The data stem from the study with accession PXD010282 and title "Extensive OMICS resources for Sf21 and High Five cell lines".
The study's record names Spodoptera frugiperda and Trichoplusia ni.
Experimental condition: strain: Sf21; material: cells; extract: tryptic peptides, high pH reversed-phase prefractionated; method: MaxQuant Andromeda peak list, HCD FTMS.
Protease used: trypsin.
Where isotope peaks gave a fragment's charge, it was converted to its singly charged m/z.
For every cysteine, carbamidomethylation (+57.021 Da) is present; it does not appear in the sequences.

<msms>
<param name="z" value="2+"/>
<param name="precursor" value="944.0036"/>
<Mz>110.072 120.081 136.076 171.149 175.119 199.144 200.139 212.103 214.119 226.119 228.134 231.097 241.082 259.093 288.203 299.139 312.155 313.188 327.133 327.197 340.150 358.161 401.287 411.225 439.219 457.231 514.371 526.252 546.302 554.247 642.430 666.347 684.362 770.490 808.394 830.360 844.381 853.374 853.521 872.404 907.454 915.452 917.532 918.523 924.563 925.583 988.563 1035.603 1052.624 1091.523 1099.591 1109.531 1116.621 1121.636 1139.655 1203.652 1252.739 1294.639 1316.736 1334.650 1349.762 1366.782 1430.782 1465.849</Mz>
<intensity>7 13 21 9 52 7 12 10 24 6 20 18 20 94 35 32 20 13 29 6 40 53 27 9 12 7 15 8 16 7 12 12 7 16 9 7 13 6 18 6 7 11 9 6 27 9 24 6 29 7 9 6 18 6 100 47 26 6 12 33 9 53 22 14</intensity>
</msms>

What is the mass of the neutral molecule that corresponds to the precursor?
1885.993 Da, which is the difference m/z − 1.00728 multiplied by 2.

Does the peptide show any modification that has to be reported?
Yes, oxidation on M10.

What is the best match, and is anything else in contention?
EEVVNLSQAM(ox)QQLIIR, almost certain

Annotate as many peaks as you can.
171.149 internal VV-28 | 175.119 y(1) | 199.144 internal VV | 200.139 internal NL-28 | 214.119 internal VN | 228.134 internal NL | 231.097 a(2) | 241.082 b(2)-18 | 259.093 b(2) | 288.203 y(2) | 313.188 internal VVN | 340.150 b(3)-18 | 358.161 b(3) | 401.287 y(3) | 439.219 b(4)-18 | 457.231 b(4) | 514.371 y(4) | 554.247 b(5)-17 | 642.430 y(5) | 666.347 b(6)-18 | 684.362 b(6) | 770.490 y(6) | 853.521 y(7)-64 | 917.532 y(7) | 924.563 y(8)-64 | 988.563 y(8) | 1052.624 y(9)-64 | 1099.591 y(9)-17 | 1116.621 y(9) | 1139.655 y(10)-64 | 1203.652 y(10) | 1252.739 y(11)-64 | 1316.736 y(11) | 1366.782 y(12)-64 | 1430.782 y(12) | 1465.849 y(13)-64

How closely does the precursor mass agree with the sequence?
The deviation from the calculated m/z of 944.0039 is -0.3 ppm.

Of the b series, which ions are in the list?
b2, b3, b4 and b6.

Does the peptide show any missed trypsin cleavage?
No missed cleavages.